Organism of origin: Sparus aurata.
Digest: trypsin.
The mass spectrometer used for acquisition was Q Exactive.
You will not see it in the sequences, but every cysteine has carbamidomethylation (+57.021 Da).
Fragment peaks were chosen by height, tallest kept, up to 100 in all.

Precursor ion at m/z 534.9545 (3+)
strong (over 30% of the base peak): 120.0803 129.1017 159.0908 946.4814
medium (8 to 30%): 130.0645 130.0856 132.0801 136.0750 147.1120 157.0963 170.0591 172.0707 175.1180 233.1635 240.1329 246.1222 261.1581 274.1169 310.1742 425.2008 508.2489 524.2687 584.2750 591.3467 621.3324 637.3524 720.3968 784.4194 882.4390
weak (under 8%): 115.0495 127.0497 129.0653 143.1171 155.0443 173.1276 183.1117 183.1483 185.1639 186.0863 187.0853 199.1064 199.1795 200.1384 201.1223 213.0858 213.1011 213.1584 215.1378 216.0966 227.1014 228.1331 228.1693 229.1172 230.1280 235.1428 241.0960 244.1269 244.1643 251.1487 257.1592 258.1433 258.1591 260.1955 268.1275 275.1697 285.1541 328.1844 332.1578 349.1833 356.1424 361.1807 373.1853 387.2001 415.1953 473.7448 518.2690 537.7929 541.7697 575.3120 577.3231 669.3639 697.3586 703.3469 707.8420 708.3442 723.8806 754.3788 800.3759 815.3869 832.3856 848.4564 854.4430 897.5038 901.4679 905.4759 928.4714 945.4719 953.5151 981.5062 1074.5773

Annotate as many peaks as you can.
147.11: y1 +K
260.20: y2 +L
591.35: y5 +PSF
946.48: y8 +PEE
473.74: y8 2+
1074.58: y9 +K
537.79: y9 2+
723.88: y12 2+ +SWV
157.10: b2 +GV
244.13: b3 +S
130.09: y1-NH3
928.47: y8-H2O
129.10: a2
332.16: internal-PSF
356.14: internal-PEE
373.19: internal-VSW
120.08: F immonium
159.09: W immonium

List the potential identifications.
GVSWVKPEEPSFLK
Certainty: near certain

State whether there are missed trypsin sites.
Missed sites: 0.

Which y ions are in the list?
y1, y2, y5, y8, y9 and y12.